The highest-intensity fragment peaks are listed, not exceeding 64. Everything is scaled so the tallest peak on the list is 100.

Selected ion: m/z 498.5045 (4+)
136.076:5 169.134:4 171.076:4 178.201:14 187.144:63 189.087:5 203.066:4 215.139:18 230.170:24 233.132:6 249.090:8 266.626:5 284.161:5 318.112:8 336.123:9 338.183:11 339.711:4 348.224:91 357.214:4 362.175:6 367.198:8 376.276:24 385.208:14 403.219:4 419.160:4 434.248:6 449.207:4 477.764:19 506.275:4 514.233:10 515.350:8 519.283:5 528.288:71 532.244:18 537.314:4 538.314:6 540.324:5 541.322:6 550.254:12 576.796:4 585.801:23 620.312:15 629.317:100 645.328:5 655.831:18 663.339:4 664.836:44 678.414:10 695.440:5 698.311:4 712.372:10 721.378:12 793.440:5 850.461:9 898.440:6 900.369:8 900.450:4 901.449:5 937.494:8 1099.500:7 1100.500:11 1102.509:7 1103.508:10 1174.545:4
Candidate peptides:
1) TLSTM(+15.99)IASDTSGDYRK(+229.16) | confident, 99%
Theoretical neutral mass: 1989.9880 Da
Mass error: +0.4 ppm
Intensity explained: 82%
Organism: Mus musculus
Order not shown by the fragments: T1-L2, S3-T4, G12-D13, Y14-R15
Assignments:
136.076 5 immonium Y
169.134 4 unassigned
171.076 4 internal ST-H2O
178.201 14 unassigned
187.144 63 a2
189.087 5 internal ST
203.066 4 internal SD
215.139 18 b2
230.170 24 whole tag
233.132 6 unassigned
249.090 8 internal TM(+15.99)
266.626 5 unassigned
284.161 5 b3-H2O
318.112 8 internal STM(+15.99)-H2O
336.123 9 internal STM(+15.99)
338.183 11 unassigned
339.711 4 y3-NH3 2+
348.224 91 y3 2+
357.214 4 unassigned
362.175 6 internal TM(+15.99)I
367.198 8 unassigned
376.276 24 y1
385.208 14 b4-H2O
403.219 4 b4
419.160 4 unassigned
434.248 6 y5 2+
449.207 4 internal LSTM(+15.99)
477.764 19 y6 2+
506.275 4 unassigned
514.233 10 unassigned
515.350 8 y2-NH3
519.283 5 y7-H2O 2+
528.288 71 y7 2+
532.244 18 b5-H2O
537.314 4 unassigned
538.314 6 unassigned
540.324 5 unassigned
541.322 6 unassigned
550.254 12 b5
576.796 4 y8-H2O 2+
585.801 23 y8 2+
620.312 15 y9-H2O 2+
629.317 100 y9 2+
645.328 5 b6-H2O
655.831 18 y10-H2O 2+
663.339 4 b6
664.836 44 y10 2+
678.414 10 y3-NH3
695.440 5 y3
698.311 4 unassigned
712.372 10 y11-H2O 2+
721.378 12 y11 2+
793.440 5 y4-NH3
850.461 9 y5-NH3
898.440 6 unassigned
900.369 8 unassigned
900.450 4 unassigned
901.449 5 unassigned
937.494 8 y6-NH3
1099.500 7 unassigned
1100.500 11 unassigned
1102.509 7 unassigned
1103.508 10 unassigned
1174.545 4 unassigned

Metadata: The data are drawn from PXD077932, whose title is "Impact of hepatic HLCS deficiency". Source species: Mus musculus. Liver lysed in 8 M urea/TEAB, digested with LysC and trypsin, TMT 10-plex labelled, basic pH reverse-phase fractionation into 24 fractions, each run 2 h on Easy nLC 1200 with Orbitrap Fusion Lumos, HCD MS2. Sample conditions: run type: fraction series; material: liver; genotype: Hlcs floxed; time: 24 h fasted; tmt mix: eGFP-injected control and iCre-injected Hlcs liver knockout; fraction: 23. Enzymatic digestion was performed using trypsin. The measurements used Orbitrap Fusion Lumos as the mass spectrometer and HCD for fragmentation.